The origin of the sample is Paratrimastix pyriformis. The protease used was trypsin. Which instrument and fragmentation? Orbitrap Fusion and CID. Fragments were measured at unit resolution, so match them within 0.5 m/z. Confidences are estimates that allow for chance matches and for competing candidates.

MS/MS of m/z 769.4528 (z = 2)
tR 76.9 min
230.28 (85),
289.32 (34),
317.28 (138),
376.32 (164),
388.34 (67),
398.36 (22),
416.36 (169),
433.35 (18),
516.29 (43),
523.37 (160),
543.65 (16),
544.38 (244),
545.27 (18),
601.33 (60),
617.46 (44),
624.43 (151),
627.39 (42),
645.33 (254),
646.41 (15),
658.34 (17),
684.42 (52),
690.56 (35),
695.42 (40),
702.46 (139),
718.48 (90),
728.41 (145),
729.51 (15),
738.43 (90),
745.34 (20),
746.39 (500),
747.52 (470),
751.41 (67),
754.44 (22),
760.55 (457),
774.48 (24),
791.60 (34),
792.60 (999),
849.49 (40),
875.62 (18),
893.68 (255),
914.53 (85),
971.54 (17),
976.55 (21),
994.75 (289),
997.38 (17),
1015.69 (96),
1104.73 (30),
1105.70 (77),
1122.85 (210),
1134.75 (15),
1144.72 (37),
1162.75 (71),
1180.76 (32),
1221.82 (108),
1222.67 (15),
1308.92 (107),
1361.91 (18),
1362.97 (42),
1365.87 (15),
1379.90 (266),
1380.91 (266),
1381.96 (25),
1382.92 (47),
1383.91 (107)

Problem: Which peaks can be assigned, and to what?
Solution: a1 at 289.32 | b1 at 317.28 | y1 at 376.32 | a2 at 388.34 | b2-H2O at 398.36 | b2 at 416.36 | a3 at 516.29 | y2 at 523.37 | b3 at 544.38 | b3+i at 545.27 | a4 at 617.46 | y3 at 624.43 | b4-H2O at 627.39 | b4 at 645.33 | b4+i at 646.41 | y4 at 695.42 | a5 at 718.48 | b5-H2O at 728.41 | b5 at 746.39 | prec-H2O(2+) at 760.55 | y5-H2O at 774.48 | y5 at 792.60 | y6-H2O at 875.62 | y6 at 893.68 | b7 at 914.53 | y7-H2O at 976.55 | y7 at 994.75 | b8 at 1015.69 | y8-H2O at 1104.73 | y8-NH3 at 1105.70 | y8 at 1122.85 | b9-H2O at 1144.72 | b9 at 1162.75 | y9 at 1221.82 | y9+i at 1222.67

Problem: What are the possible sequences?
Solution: [+229.1629]-SVQTTPATFK[+229.1629]
Certainty: 99%

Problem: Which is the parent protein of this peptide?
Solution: protein disulfide-isomerase (PAPYR_2003, A0ABQ8UVN5), residues 473 to 482.

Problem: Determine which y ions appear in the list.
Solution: y1, y2, y3, y4, y5, y6, y7, y8 and y9.